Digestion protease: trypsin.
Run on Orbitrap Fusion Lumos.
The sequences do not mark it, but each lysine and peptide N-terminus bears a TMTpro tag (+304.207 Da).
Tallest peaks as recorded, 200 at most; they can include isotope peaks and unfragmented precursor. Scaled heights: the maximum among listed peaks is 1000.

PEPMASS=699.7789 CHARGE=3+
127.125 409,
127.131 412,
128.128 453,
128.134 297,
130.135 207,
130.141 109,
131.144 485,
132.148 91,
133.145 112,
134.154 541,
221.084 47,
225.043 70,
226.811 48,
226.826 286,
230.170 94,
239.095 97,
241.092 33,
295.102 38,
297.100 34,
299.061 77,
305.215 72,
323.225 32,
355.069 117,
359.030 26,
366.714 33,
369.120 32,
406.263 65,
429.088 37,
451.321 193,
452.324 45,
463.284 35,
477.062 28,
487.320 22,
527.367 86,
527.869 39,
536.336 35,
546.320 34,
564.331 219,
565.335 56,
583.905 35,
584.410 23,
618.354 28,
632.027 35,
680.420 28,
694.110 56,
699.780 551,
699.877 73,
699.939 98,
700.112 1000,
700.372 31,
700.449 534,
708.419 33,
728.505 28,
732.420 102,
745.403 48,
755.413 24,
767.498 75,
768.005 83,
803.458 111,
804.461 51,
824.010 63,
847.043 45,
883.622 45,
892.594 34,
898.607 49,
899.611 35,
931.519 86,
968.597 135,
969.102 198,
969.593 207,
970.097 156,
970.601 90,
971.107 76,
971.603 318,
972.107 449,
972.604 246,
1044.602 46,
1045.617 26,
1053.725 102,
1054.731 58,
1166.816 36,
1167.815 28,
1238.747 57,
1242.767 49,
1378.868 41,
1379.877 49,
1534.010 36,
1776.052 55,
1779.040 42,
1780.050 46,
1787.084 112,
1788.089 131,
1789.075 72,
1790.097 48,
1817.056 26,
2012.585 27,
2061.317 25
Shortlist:
1. TGTPAAQIGLKK - 0.99
PTMs: only the fixed ones
Calculated mass: 2096.3139 Da
Error: +0.5 ppm
Share of listed intensity explained: 62%
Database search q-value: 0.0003
Measured neutral mass: 2096.315 Da
Stretches of unproven order: P4-A5, G9-L10
Matched peaks: reporter 127.125, reporter 127.131, reporter 128.128, reporter 128.134, reporter 130.135, reporter 130.141, reporter 131.144, reporter 132.148, reporter 133.145, reporter 134.154, tag ion 305.215, b1 406.263, y1 451.321, y1 M+1 452.324, b2 463.284, y4^2 527.367, y4^2 M+1 527.869, a3 536.336, b3-H2O 546.320, b3 564.331, b3 M+1 565.335, y5^2 583.905, y5^2 M+1 584.410, prec-NH3^3 694.110, prec^3 699.780, prec^3 M+1 700.112, prec^3 M+2 700.449, b5 732.420, y9^2 767.498, y9^2 M+1 768.005, b6 803.458, b6 M+1 804.461, b11^2 824.010, y2 883.622, b7 931.519, b8 1044.602, y4 1053.725, y4 M+1 1054.731, y5 1166.816, y5 M+1 1167.815, y9 1534.010